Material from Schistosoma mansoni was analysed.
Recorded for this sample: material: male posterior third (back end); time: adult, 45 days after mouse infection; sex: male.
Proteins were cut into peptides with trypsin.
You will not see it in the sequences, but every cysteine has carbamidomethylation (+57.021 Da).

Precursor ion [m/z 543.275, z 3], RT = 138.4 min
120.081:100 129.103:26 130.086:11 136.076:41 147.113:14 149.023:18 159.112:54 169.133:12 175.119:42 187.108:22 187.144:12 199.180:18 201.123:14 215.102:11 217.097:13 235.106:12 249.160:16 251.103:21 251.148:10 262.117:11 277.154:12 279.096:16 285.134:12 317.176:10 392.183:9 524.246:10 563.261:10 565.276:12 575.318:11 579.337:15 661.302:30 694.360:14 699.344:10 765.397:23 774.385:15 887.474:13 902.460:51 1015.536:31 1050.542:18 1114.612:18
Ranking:
  SVDYIYLIHFSDR - 99%
PTMs: none | Molecular formula: C76H110N18O22 | Monoisotopic mass: 1626.8042 Da | Intensity explained: 58% | Cleavages seen: 7 of 12 | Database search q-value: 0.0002 | Source protein: Putative ribonuclease z, chloroplast (A0A3Q0KQ79) | Residues: 221-233 | Observed mass: 1626.803 Da | Order not fixed by the main ion series: S1-V2, D3-I5, F10-D12
Fragment assignments: 175.119 (y1), 524.246 (y4), 661.302 (y5), 774.385 (y6), 887.474 (y7), 1050.542 (y8), 187.108 (b2), 159.112 (a2), 215.102 (int VD), 217.097 (int FS-H2O), 235.106 (int FS), 249.160 (int YI-CO), 251.103 (int DY-CO), 251.148 (int IH), 277.154 (int YI), 279.096 (int DY), 285.134 (int HF), 392.183 (int DYI), 120.081 (imm(F)), 136.076 (imm(Y))